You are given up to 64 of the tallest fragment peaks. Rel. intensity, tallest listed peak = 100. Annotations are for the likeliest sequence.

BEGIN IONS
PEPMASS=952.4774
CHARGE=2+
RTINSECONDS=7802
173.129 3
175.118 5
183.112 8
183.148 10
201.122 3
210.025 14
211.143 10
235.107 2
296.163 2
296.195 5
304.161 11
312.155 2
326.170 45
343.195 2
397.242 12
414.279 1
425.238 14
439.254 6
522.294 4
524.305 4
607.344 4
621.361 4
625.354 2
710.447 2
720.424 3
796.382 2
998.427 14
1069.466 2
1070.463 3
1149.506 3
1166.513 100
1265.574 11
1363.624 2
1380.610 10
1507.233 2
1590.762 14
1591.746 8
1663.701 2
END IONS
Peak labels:
a2 173.129
y1 175.118
b2-H2O 183.112
int. LP-CO 183.148
b2 201.122
int. LP 211.143
b3-H2O 296.195
y2 304.161
int. DVP 312.155
int. PLD 326.170
int. PLDV 425.238
int. LPLD 439.254
int. PLDVP 522.294
b6-H2O 621.361
b7-H2O 720.424
y8 998.427
y9 1069.466
y9 M+1 1070.463
y10-NH3 1149.506
y10 1166.513
y11 1265.574
y12 1380.610
y14 1590.762
ID: VTLPLDVPAPYTSMDER
Confidence: confident, 99%
Mods: none | Molecular formula: C84H134N20O28S | Calculated monoisotopic mass: 1902.9397 Da | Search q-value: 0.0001 | Protein match: Uncharacterized protein (C3747_22g313, A0A2V2X822) | Organism: Trypanosoma cruzi | Order taken from the database: V1-T2, P4-L5, P10-D15

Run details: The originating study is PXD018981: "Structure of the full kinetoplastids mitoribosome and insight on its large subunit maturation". Species in the dataset: Leishmania tarentolae and Trypanosoma cruzi cruzi. Enzyme used for proteolysis: trypsin. Spectra were acquired on Q Exactive.